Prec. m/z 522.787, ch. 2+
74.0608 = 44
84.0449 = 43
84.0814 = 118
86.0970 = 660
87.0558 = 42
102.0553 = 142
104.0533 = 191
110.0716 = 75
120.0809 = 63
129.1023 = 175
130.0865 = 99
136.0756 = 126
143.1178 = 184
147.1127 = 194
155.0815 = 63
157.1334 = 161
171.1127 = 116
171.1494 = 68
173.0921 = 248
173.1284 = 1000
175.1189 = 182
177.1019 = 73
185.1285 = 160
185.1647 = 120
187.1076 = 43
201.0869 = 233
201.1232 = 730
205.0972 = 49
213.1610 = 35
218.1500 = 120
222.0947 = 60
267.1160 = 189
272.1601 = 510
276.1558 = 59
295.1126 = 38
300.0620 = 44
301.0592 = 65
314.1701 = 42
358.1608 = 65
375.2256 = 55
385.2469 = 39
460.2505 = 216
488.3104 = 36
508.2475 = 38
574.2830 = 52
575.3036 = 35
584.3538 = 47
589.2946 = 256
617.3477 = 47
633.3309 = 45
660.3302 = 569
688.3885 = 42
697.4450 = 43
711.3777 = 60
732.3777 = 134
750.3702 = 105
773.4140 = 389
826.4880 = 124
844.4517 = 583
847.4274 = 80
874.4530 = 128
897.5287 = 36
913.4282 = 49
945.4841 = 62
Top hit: SLALAEGVER, near certain, 99%
Modified residues: none | Chemical formula: C44H77N13O16 | Monoisotopic mass: 1043.5611 Da | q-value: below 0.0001 | Precursor neutral mass: 1043.559 Da | Order not shown by the fragments: S1-L2, G7-E9
Fragment ions:
| m/z | ion |
|---|---|
| 175.1189 | y(1) |
| 460.2505 | y(4) |
| 589.2946 | y(5) |
| 660.3302 | y(6) |
| 773.4140 | y(7) |
| 844.4517 | y(8) |
| 201.1232 | b(2) |
| 272.1601 | b(3) |
| 385.2469 | b(4) |
| 173.1284 | a(2) |
| 157.1334 | internal LA-CO |
| 185.1285 | internal LA |
| 84.0449 | Imm-E-H2O |
| 86.0970 | Imm-L/I |
| 102.0553 | Imm-E |
Further peaks fit a co-eluting peptide: AELDEIVEK, charge 2, m/z 523.27; its peaks: y(1) 147.1127, b(2) 201.0869, y(2) 276.1558, b(3) 314.1701, y(3) 375.2256, y(4) 488.3104, y(5) 617.3477, y(6) 732.3777

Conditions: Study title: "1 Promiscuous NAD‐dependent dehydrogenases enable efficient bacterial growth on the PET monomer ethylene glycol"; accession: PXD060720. Sample organism: Paracoccus denitrificans SD1. The sample: material: cells. Protein cleavage by trypsin. Instrument = Orbitrap Exploris 480; fragmentation = HCD.